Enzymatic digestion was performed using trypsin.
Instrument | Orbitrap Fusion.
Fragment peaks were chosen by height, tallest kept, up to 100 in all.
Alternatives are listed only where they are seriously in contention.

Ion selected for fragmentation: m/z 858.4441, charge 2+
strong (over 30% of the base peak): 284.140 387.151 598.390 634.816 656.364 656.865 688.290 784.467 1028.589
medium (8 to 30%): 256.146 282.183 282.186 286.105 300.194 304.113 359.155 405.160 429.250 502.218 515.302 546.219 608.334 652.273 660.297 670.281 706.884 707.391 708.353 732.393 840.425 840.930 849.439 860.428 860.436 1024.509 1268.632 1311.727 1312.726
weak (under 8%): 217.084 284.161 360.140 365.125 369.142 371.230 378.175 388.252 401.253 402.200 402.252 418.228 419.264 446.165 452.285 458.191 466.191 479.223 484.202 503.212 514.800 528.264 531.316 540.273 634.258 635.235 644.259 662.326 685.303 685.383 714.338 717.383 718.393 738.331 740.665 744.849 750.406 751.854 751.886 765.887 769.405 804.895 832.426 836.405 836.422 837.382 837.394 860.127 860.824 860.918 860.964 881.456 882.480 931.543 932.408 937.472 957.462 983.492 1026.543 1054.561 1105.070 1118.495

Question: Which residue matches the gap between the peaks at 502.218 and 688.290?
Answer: The distance between the peaks is 186.072, which fits the residue mass of tryptophan (W), 186.079.

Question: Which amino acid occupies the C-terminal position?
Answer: Lysine, K.

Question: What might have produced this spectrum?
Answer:
#1 SESTPWPFWPLQLK: almost certain

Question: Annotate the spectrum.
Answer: [(656.87, "y10++ isotope"), (656.36, "y10++"), (1028.59, "y8"), (598.39, "y5"), (387.15, "b4-H2O"), (688.29, "b6"), (284.14, "int. PW"), (784.47, "y6"), (670.28, "b6-H2O"), (1312.73, "y10 isotope"), (405.16, "b4"), (1311.73, "y10"), (849.44, "prec-H2O++"), (660.30, "a6"), (286.11, "b3-H2O"), (304.11, "b3"), (502.22, "b5"), (706.88, "y11++"), (256.15, "int. PW-CO"), (931.54, "y7"), (484.20, "b5-H2O"), (217.08, "b2"), (388.25, "y3"), (714.34, "int. PWPFW"), (750.41, "y12++"), (1118.50, "b9"), (514.80, "y8++"), (932.41, "b8"), (371.23, "y3-NH3"), (452.29, "int. PLQL"), (769.41, "int. PFWPLQ")]